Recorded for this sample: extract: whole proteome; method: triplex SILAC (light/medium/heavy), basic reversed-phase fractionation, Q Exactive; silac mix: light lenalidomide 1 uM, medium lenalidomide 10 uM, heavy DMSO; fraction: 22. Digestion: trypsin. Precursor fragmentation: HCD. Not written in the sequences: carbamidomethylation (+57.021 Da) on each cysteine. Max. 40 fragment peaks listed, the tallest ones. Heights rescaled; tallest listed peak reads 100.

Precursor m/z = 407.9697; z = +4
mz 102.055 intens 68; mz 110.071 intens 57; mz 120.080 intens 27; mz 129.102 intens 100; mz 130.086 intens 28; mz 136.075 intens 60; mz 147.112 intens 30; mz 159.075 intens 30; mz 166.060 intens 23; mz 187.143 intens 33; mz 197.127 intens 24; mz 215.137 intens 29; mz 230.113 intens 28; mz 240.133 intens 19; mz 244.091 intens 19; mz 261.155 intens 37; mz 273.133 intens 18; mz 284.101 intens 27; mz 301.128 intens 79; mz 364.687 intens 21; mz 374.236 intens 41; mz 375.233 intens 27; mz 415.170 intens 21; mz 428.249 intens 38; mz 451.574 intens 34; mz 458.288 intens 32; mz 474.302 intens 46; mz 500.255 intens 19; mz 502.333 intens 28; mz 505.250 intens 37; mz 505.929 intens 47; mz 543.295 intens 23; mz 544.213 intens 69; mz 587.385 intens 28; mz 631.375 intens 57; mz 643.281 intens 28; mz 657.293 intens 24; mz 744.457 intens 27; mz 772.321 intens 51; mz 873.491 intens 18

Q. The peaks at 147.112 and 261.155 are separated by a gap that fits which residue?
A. Gap 114.043: asparagine (N), residue mass 114.043.

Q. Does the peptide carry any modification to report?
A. No, nothing to report.

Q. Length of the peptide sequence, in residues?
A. Residue count: 13.

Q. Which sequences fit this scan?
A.
- LYHNEVEIEKLNK	secure

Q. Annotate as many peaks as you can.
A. 147.112 = y1 | 261.155 = y2 | 374.236 = y3 | 502.333 = y4 | 631.375 = y5 | 744.457 = y6 | 873.491 = y7 | 451.574 = y11^3 | 505.929 = y12^3 | 657.293 = b5 | 129.102 = y1-H2O | 130.086 = y1-NH3 | 428.249 = y7-H2O^2 | 415.170 = int YHN | 544.213 = int YHNE | 102.055 = immonium E | 110.071 = immonium H | 136.075 = immonium Y

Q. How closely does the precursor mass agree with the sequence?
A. The theoretical m/z is 407.9715, which gives an error of -4.5 ppm.

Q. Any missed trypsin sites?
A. The chain stayed uncut after K10, which makes 1.